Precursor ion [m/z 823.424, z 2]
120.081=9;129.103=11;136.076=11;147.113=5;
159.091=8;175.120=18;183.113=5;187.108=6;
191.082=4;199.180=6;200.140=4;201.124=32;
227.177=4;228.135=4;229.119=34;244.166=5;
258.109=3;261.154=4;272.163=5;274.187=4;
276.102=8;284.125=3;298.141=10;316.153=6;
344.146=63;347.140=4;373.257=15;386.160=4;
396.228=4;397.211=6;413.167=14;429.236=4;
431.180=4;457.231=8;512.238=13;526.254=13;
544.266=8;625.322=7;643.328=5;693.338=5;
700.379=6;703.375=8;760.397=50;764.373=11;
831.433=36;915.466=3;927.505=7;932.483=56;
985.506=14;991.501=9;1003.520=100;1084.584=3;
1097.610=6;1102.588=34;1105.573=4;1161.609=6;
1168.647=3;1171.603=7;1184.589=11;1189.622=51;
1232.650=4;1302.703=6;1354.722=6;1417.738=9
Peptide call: DLDLSVATAGNTDVVR - secure
Mods: none; Elemental formula: C68H116N20O27; Monoisotopic mass: 1644.8319 Da; Cleavages seen: 12 of 15; Order not shown by the fragments: D1-L2, N11-D13
Matched peaks:
120.081=9 <n/a>;129.103=11 <n/a>;136.076=11 <n/a>;147.113=5 <n/a>;
159.091=8 <n/a>;175.120=18 <y1>;183.113=5 <n/a>;187.108=6 <int(SV)>;
191.082=4 <n/a>;199.180=6 <n/a>;200.140=4 <n/a>;201.124=32 <a2>;
227.177=4 <n/a>;228.135=4 <n/a>;229.119=34 <b2>;244.166=5 <n/a>;
258.109=3 <n/a>;261.154=4 <n/a>;272.163=5 <int(VAT)>;274.187=4 <y2>;
276.102=8 <n/a>;284.125=3 <n/a>;298.141=10 <n/a>;316.153=6 <a3>;
344.146=63 <b3>;347.140=4 <n/a>;373.257=15 <y3>;386.160=4 <n/a>;
396.228=4 <n/a>;397.211=6 <n/a>;413.167=14 <n/a>;429.236=4 <a4>;
431.180=4 <n/a>;457.231=8 <b4>;512.238=13 <n/a>;526.254=13 <b5-H2O>;
544.266=8 <b5>;625.322=7 <b6-H2O>;643.328=5 <b6>;693.338=5 <n/a>;
700.379=6 <n/a>;703.375=8 <y6>;760.397=50 <y7>;764.373=11 <n/a>;
831.433=36 <y8>;915.466=3 <n/a>;927.505=7 <n/a>;932.483=56 <y9>;
985.506=14 <y10-H2O>;991.501=9 <n/a>;1003.520=100 <y10>;1084.584=3 <y11-H2O>;
1097.610=6 <n/a>;1102.588=34 <y11>;1105.573=4 <n/a>;1161.609=6 <n/a>;
1168.647=3 <n/a>;1171.603=7 <y12-H2O>;1184.589=11 <n/a>;1189.622=51 <y12>;
1232.650=4 <n/a>;1302.703=6 <y13>;1354.722=6 <n/a>;1417.738=9 <y14>

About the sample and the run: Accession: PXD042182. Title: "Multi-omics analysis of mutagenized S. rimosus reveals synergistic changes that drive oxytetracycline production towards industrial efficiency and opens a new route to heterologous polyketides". Sample organism: Streptomyces rimosus subsp. rimosus. Multi-omics comparison of wild-type Streptomyces rimosus with a classical-mutagenesis oxytetracycline hyperproducer, and a derivative in which the oxytetracycline cluster was deleted, grown in mannitol minimal medium. Label-free proteomes were taken during the oxytetracycline production phase (24 h) in biological triplicates. The runs here are MaxQuant peak-list partitions that each contain spectra from all samples. Sample conditions: material: cells. Peptides were produced with trypsin as the protease. Instrument: Q Exactive HF. Where isotope peaks gave a fragment's charge, it was converted to its singly charged m/z.